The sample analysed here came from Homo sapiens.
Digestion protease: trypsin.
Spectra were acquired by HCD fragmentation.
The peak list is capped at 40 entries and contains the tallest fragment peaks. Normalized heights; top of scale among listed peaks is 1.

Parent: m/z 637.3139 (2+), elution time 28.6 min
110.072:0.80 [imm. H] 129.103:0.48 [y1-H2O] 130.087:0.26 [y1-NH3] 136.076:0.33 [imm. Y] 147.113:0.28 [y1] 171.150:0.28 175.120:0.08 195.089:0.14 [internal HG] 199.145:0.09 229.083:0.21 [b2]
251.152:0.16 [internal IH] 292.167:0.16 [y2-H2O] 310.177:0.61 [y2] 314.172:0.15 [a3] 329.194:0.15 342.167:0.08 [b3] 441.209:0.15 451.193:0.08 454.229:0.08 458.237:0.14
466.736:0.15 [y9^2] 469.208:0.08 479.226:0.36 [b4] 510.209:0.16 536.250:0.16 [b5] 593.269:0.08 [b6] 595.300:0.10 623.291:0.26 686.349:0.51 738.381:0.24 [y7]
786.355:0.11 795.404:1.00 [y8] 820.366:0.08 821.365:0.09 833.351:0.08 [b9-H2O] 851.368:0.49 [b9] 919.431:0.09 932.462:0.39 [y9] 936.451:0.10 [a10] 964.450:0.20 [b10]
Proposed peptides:
1. (+42.01)-GEIHGGSNGIYK (firm, 99%)
Modifications: acetylation on the N-terminus | Molecular formula: C55H84N16O19 | Monoisotopic mass: 1272.6099 Da | Cleavages seen: 8 of 11 | Precursor neutral mass: 1272.613 Da | Residues the ladder does not order: G1-E2, S7-G9